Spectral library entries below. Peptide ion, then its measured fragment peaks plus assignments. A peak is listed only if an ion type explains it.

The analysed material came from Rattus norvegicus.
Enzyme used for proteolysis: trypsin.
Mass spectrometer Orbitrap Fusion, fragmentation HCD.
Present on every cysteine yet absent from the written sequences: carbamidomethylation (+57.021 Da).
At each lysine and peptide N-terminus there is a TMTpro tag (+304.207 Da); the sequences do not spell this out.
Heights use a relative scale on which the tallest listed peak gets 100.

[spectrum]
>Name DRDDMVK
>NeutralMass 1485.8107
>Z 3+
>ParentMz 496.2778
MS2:
288.675	15 <b2^2>;
305.214	45 <tag ion>;
346.188	56 <b3^2>;
387.162	21 <RDD internal>;
403.702	91 <b4^2>;
420.241	41 <b1>;
451.320	100 <y1>;
469.222	13 <b5^2>;
550.388	36 <y2>;
674.343	14 <b3-NH3>;
681.428	18 <y3>;
789.369	31 <b4-NH3>;
806.394	21 <b4>
Estimated probability: 99%

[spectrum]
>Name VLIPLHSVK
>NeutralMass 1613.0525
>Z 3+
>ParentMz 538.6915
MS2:
183.149	5 <IP-CO internal>;
207.088	5 <HS-H2O internal>;
211.144	3 <IP internal>;
225.099	12 <HS internal>;
251.150	4 <LH internal>;
305.215	15 <tag ion>;
348.203	3 <PLH internal>;
376.288	16 <a1>;
378.738	14 <y4-H2O^2>;
387.744	8 <y4^2>;
404.283	64 <b1>;
435.235	2 <PLHS internal>;
451.320	51 <y1>;
489.328	2 <b6^2>;
489.372	4 <a2>;
517.367	100 <b2>;
523.838	3 <b7-H2O^2>;
550.389	28 <y2>;
602.456	10 <a3>;
619.411	3 <y3-H2O>;
630.452	99 <b3>;
637.421	42 <y3>;
727.505	5 <b4>;
756.468	4 <y4-H2O>;
774.480	10 <y4>;
812.594	3 <a5>;
840.589	18 <b5>;
984.617	5 <y6>
Estimated probability: 99%